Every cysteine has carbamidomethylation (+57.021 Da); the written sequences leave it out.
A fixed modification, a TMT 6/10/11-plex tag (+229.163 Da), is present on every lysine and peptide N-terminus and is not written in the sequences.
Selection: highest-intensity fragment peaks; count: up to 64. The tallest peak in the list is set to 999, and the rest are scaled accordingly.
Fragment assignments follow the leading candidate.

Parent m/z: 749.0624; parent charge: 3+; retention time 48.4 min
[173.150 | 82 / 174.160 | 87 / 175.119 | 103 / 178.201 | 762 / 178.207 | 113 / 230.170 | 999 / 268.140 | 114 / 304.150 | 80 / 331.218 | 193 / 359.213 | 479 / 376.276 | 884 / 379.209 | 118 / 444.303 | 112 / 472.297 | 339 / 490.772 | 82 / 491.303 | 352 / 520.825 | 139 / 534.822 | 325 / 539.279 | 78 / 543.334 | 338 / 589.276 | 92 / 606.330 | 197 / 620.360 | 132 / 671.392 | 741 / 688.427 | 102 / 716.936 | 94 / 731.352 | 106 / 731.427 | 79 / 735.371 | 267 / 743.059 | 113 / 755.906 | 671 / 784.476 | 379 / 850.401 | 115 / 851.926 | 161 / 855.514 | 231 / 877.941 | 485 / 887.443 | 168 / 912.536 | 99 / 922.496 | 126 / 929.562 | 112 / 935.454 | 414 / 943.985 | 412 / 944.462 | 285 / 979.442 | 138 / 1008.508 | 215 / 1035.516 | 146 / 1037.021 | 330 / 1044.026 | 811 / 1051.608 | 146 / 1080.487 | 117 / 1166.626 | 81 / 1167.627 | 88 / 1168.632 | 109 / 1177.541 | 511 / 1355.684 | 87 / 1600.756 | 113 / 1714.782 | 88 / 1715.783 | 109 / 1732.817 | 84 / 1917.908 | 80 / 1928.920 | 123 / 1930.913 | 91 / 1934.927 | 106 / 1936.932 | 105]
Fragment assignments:
mz,ion
376.276,y1
491.303,y2
606.330,y3
735.371,y4
850.401,y5
979.442,y6
1080.487,y7
1177.541,y8
589.276,y8²⁺
731.352,y11²⁺
851.926,y13²⁺
887.443,y14²⁺
943.985,y15²⁺
359.213,b1
472.297,b2
543.334,b3
671.392,b4
784.476,b5
855.514,b6
912.536,b7
534.822,b8²⁺
755.906,b12²⁺
877.941,b14²⁺
935.454,b15²⁺
1051.608,b8-NH3
331.218,a1
444.303,a2
743.059,parent-H2O³⁺
230.170,tag ion
ID: ELAQIAGRPTEDEDDK
Confidence in the match: very high, 99%
PTMs: only the fixed ones; Explained intensity: 64%; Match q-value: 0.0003

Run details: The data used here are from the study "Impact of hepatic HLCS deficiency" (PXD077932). Source species: Mus musculus. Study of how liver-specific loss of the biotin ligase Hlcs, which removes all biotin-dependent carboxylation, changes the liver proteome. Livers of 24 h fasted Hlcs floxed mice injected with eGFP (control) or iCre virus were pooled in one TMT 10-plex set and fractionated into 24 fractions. Recorded for this sample: run type: fraction series; material: liver; genotype: Hlcs floxed; time: 24 h fasted; tmt mix: eGFP-injected control and iCre-injected Hlcs liver knockout; fraction: 18. enzyme=trypsin. Instrument = Orbitrap Fusion Lumos; fragmentation = HCD.